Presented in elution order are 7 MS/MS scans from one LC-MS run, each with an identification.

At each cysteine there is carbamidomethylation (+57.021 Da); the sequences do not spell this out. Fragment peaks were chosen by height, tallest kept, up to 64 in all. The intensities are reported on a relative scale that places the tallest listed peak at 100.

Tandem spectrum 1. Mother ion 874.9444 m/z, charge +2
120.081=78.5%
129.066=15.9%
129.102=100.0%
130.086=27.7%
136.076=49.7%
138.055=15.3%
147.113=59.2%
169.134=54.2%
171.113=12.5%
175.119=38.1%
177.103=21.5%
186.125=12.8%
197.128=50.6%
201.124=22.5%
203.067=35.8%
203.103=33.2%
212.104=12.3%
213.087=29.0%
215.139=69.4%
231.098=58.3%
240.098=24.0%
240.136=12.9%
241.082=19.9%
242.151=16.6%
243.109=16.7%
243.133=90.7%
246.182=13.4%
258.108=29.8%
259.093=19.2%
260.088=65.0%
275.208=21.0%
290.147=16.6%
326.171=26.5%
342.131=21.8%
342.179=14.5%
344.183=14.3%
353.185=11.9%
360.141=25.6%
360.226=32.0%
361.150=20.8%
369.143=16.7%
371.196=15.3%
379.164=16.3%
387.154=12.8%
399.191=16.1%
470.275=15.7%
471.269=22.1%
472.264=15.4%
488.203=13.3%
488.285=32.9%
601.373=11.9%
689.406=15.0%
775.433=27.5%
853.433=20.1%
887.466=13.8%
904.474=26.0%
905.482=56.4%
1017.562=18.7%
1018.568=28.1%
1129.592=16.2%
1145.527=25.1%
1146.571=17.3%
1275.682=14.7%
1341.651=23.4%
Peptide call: IETEEQIESSIQNVK with an M+2 precursor
Est. probability: 99%
Modified residues: none
Calculated monoisotopic mass: 1745.8683 Da
Bond coverage: 10 of 14
Fragment matches: 129.102 is y1-H2O, 130.086 is y1-NH3, 147.113 is y1, 215.139 is a2, 243.133 is b2, 246.182 is y2, 326.171 is b3-H2O, 342.131 is internal ETE-H2O, 342.179 is internal QNV, 344.183 is b3, 353.185 is internal EQI-H2O, 360.141 is internal ETE, 360.226 is y3, 369.143 is internal EEQ-H2O, 371.196 is internal EQI, 387.154 is internal EEQ, 470.275 is y4-H2O, 488.203 is internal TEEQ, 488.285 is y4, 601.373 is y5, 775.433 is y7, 904.474 is y8, 905.482 is y8 isotope, 1017.562 is y9, 1018.568 is y9 isotope

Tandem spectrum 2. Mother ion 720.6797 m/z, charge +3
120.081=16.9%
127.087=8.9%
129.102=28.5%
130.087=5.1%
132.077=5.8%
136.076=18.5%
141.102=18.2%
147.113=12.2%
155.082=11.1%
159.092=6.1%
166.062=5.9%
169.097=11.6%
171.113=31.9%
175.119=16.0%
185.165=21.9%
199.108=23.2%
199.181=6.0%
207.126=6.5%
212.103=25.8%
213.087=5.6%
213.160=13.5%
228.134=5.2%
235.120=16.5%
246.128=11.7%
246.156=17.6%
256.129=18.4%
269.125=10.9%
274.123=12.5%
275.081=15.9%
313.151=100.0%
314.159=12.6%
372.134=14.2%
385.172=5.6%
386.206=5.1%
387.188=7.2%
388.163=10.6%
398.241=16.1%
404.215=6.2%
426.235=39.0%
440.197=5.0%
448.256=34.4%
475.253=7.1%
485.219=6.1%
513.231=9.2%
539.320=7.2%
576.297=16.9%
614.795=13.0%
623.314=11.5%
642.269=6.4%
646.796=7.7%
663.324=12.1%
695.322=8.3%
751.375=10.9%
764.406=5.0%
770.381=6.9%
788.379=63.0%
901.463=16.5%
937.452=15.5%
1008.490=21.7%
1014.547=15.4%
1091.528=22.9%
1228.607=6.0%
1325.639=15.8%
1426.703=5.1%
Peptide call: APNCIITPHM[Oxidation]AWQTFEAR with an M+1 precursor
Est. probability: 98%
Modified residues: oxidation on M10
Calculated monoisotopic mass: 2158.0088 Da
Bond coverage: 9 of 17
Fragment matches: 120.081 is imm(F), 141.102 is a2, 159.092 is imm(W), 169.097 is b2, 175.119 is y1, 246.156 is y2, 614.795 is y10-CH4SO++, 623.314 is y5, 646.796 is y10++, 663.324 is y11-CH4SO++, 695.322 is y11++, 751.375 is y6, 770.381 is b7, 937.452 is y7, 1008.490 is y8, 1091.528 is y9-CH4SO, 1325.639 is y11-CH4SO

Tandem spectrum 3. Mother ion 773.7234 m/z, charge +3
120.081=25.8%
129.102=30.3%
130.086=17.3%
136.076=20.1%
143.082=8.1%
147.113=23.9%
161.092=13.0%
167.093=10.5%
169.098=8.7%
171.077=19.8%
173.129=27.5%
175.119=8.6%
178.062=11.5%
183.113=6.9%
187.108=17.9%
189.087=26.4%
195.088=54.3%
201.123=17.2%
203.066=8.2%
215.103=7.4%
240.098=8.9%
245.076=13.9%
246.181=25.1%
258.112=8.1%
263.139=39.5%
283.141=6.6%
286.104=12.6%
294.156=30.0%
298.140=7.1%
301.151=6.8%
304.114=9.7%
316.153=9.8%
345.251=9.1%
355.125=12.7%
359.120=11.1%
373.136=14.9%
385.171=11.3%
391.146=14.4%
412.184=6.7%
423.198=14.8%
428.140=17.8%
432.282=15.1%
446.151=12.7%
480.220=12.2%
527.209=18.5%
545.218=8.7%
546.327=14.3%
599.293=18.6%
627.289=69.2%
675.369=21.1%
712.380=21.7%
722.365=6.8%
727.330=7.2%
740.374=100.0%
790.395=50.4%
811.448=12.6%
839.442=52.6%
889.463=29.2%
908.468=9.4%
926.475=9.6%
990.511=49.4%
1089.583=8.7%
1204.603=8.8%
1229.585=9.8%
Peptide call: GHVEGFLVSTSDVTVDENSVVK with an M+1 precursor
Est. probability: 99%
Modified residues: none
Calculated monoisotopic mass: 2317.1438 Da
Bond coverage: 19 of 21
Fragment matches: 120.081 is imm(F), 129.102 is y1-H2O, 130.086 is y1-NH3, 147.113 is y1, 161.092 is internal ST-CO, 167.093 is a2, 169.098 is internal VS-H2O, 171.077 is internal ST-H2O, 173.129 is y3++, 183.113 is internal VT-H2O, 187.108 is internal VS, 189.087 is internal ST, 195.088 is b2, 201.123 is internal VT, 203.066 is internal SD, 215.103 is internal DV, 245.076 is internal DE, 246.181 is y2, 283.141 is internal NSV-H2O, 286.104 is internal TSD-H2O, 294.156 is b3, 298.140 is internal DVT-H2O, 301.151 is internal NSV, 304.114 is internal TSD, 316.153 is internal DVT, 345.251 is y3, 359.120 is internal DEN, 391.146 is internal STSD, 423.198 is b4, 432.282 is y4, 446.151 is internal DENS, 480.220 is b5, 546.327 is y5, 599.293 is a6, 627.289 is b6, 675.369 is y6, 712.380 is a7, 722.365 is b7-H2O, 740.374 is b7, 790.395 is y7, 811.448 is a8, 839.442 is b8, 889.463 is y8, 908.468 is b9-H2O, 926.475 is b9, 990.511 is y9, 1089.583 is y10, 1204.603 is y11, 1229.585 is b12

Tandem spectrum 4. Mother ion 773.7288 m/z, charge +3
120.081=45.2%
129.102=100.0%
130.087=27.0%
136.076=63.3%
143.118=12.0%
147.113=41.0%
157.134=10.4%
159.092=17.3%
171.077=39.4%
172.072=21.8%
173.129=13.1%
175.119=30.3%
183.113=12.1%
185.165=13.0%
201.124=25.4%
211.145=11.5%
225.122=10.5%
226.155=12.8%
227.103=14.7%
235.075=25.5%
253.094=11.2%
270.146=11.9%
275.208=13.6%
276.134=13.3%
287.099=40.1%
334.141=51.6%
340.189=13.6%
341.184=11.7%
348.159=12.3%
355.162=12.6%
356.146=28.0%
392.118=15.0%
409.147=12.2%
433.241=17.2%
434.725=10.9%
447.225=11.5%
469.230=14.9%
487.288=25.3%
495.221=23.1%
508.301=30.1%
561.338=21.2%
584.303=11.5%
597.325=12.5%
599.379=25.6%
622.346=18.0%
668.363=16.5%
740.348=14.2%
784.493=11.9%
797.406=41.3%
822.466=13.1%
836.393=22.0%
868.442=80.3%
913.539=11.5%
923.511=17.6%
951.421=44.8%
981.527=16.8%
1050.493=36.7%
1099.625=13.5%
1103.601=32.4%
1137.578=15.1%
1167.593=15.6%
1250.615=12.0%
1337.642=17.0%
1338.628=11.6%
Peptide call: KPEEIAEAISSLVDCDKNTAK with an M+1 precursor
Est. probability: 99%
Modified residues: only the fixed ones
Calculated monoisotopic mass: 2317.1471 Da
Bond coverage: 13 of 20
Fragment matches: 129.102 is y1-H2O, 130.087 is y1-NH3, 147.113 is y1, 201.124 is y2-NH3, 226.155 is b2, 356.146 is internal PEE, 433.241 is y4, 434.725 is b8++, 469.230 is internal PEEI, 561.338 is y5, 597.325 is b5, 668.363 is b6, 797.406 is b7, 836.393 is y7, 868.442 is b8, 951.421 is y8, 981.527 is b9, 1050.493 is y9, 1137.578 is b11-H2O, 1250.615 is y11, 1337.642 is y12

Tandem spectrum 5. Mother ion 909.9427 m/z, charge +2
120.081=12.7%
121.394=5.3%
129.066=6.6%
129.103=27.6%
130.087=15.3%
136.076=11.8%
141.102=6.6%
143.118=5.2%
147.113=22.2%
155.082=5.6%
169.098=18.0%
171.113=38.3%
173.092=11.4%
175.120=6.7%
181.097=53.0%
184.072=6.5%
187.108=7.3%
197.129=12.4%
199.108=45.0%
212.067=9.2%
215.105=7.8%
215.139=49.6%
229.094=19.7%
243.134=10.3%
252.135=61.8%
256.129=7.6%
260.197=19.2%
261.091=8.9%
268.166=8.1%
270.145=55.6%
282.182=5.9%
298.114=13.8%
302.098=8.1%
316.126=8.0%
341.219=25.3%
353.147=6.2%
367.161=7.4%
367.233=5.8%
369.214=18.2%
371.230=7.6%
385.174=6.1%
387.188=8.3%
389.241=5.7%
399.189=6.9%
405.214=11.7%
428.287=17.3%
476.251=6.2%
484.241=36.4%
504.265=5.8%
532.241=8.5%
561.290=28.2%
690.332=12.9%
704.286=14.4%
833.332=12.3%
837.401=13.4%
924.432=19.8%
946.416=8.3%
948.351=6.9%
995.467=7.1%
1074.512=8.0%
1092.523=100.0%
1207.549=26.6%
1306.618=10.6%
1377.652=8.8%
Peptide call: EIPTAVDPASFEGDEIK with an M+1 precursor
Est. probability: 99%
Modified residues: none
Calculated monoisotopic mass: 1816.8731 Da
Bond coverage: 14 of 16
Fragment matches: 120.081 is imm(F), 129.103 is y1-H2O, 130.087 is y1-NH3, 147.113 is y1, 215.139 is a2, 243.134 is b2, 252.135 is internal PTA-H2O, 256.129 is internal PAS, 260.197 is y2, 270.145 is internal PTA, 302.098 is internal EGD, 369.214 is internal PTAV, 371.230 is y3-H2O, 387.188 is internal TAVD, 389.241 is y3, 484.241 is internal PTAVD, 504.265 is y4, 532.241 is internal PASFE, 561.290 is y5, 690.332 is y6, 837.401 is y7, 924.432 is y8, 995.467 is y9, 1074.512 is y10-H2O, 1092.523 is y10, 1207.549 is y11, 1306.618 is y12, 1377.652 is y13

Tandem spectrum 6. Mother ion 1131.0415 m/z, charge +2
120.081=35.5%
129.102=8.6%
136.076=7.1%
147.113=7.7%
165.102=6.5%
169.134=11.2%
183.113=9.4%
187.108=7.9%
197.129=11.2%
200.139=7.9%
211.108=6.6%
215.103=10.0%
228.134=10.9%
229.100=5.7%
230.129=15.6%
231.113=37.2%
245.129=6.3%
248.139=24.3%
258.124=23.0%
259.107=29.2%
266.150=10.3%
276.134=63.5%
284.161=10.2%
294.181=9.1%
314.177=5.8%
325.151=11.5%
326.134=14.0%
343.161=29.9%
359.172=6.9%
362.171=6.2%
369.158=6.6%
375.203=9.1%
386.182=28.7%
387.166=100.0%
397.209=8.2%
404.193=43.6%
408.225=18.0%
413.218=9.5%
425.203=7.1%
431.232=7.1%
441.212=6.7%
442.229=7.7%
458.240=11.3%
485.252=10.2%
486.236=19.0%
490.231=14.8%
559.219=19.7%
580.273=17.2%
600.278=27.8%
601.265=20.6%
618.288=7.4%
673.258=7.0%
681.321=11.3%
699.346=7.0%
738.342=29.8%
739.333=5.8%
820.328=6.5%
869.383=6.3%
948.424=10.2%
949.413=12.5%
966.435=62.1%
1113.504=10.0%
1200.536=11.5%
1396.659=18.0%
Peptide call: QFQVDVFPVSFPMGTGDNFK with an M+1 precursor
Est. probability: 99%
Modified residues: none
Calculated monoisotopic mass: 2259.0670 Da
Bond coverage: 14 of 19
Fragment matches: 120.081 is imm(F), 129.102 is y1-H2O, 147.113 is y1, 169.134 is internal PV-CO, 187.108 is internal VS, 197.129 is internal PV, 200.139 is internal QV-CO, 215.103 is internal VD, 228.134 is internal QV, 229.100 is internal PM, 245.129 is internal FP, 248.139 is a2, 258.124 is b2-H2O, 259.107 is b2-NH3, 266.150 is internal PVS-H2O, 276.134 is b2, 284.161 is internal PVS, 294.181 is y2, 343.161 is internal QVD, 362.171 is internal DVF, 375.203 is internal FQV, 386.182 is b3-H2O, 387.166 is b3-NH3, 404.193 is b3, 408.225 is y3, 431.232 is internal FPVS, 442.229 is internal QVDV, 485.252 is b4-H2O, 486.236 is b4-NH3, 490.231 is internal FQVD, 559.219 is internal PMGTGD, 580.273 is y5, 600.278 is b5-H2O, 601.265 is b5-NH3, 618.288 is b5, 681.321 is y6, 699.346 is b6-H2O, 738.342 is y7, 869.383 is y8, 948.424 is y9-H2O, 949.413 is y9-NH3, 966.435 is y9, 1113.504 is y10, 1200.536 is y11, 1396.659 is y13

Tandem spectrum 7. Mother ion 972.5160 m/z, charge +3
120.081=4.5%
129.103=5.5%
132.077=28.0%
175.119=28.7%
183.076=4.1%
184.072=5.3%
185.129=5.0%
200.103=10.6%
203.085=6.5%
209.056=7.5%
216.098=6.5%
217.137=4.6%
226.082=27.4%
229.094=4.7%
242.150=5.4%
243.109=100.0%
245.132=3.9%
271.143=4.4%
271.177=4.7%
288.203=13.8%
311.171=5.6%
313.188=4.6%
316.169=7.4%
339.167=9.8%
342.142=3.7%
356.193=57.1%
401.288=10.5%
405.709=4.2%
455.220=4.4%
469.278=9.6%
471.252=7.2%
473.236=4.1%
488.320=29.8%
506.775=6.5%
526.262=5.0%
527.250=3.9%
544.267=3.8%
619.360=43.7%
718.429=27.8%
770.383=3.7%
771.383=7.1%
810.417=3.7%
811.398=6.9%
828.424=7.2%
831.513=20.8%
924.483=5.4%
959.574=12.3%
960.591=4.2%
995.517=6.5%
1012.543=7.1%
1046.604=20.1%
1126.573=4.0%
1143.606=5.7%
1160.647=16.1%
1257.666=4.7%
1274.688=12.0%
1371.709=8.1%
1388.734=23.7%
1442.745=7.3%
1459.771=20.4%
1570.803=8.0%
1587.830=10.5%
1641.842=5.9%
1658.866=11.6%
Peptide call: NQILSNTGIAMLAQANNNSQLVMSLLR with an M+1 precursor
Est. probability: 99%
Modified residues: none
Calculated monoisotopic mass: 2913.5164 Da
Bond coverage: 20 of 26
Fragment matches: 175.119 is y1, 185.129 is internal IA, 200.103 is internal AQ, 203.085 is internal AM, 216.098 is internal NT, 217.137 is internal ML-CO, 226.082 is b2-NH3, 229.094 is internal NN, 242.150 is internal QI, 243.109 is b2, 245.132 is internal ML, 271.143 is internal AQA, 271.177 is y2-NH3, 288.203 is y2, 313.188 is internal LAQ, 316.169 is internal IAM, 339.167 is b3-NH3, 356.193 is b3, 401.288 is y3, 469.278 is b4, 488.320 is y4, 619.360 is y5, 718.429 is y6, 810.417 is b8-H2O, 811.398 is b8-NH3, 828.424 is b8, 831.513 is y7, 924.483 is b9-NH3, 959.574 is y8, 995.517 is b10-NH3, 1012.543 is b10, 1046.604 is y9, 1160.647 is y10, 1257.666 is y11-NH3, 1274.688 is y11, 1371.709 is y12-NH3, 1388.734 is y12, 1442.745 is y13-NH3, 1459.771 is y13, 1570.803 is y14-NH3, 1587.830 is y14, 1641.842 is y15-NH3, 1658.866 is y15

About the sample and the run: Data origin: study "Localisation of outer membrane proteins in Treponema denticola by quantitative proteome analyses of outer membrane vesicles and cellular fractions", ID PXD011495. The material is from Treponema denticola ATCC 35405. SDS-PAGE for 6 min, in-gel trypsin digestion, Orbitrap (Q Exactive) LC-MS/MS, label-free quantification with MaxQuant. Conditions of this sample: strain: ATCC 35405. The proteins underwent trypsin digestion. How were the spectra acquired? On Q Exactive, using HCD.